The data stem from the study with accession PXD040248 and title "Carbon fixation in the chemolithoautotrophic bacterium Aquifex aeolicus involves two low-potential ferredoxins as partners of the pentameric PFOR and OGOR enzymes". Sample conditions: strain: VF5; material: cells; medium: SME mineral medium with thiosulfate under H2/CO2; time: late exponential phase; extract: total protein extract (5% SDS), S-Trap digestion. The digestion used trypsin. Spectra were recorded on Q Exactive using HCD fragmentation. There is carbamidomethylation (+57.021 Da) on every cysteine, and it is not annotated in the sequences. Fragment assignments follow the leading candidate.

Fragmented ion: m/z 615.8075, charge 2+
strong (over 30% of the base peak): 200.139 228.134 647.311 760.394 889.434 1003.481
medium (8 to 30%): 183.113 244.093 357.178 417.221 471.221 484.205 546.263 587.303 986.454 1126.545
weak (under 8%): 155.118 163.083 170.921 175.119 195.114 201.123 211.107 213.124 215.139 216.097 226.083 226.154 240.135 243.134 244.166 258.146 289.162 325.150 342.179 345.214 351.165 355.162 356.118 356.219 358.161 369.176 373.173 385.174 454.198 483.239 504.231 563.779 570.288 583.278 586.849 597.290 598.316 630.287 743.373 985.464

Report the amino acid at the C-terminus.
Arginine (R).

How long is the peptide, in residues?
The peptide is 10 residues long.

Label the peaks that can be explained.
175.119 → y1
200.139 → a2
211.107 → b2-NH3
215.139 → IT internal
216.097 → NE-CO internal
226.083 → NE-H2O internal
228.134 → b2
243.134 → EI internal
244.093 → NE internal
289.162 → y2
325.150 → b3-NH3
342.179 → b3
357.178 → LNE internal
417.221 → y3
454.198 → b4-NH3
471.221 → b4
546.263 → y4
630.287 → y5-NH3
647.311 → y5
743.373 → y6-NH3
760.394 → y6
889.434 → y7
985.464 → y8-H2O
986.454 → y8-NH3
1003.481 → y8

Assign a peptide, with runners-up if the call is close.
NLNEITEQNR
Probability: 99%
Alternatives: n/a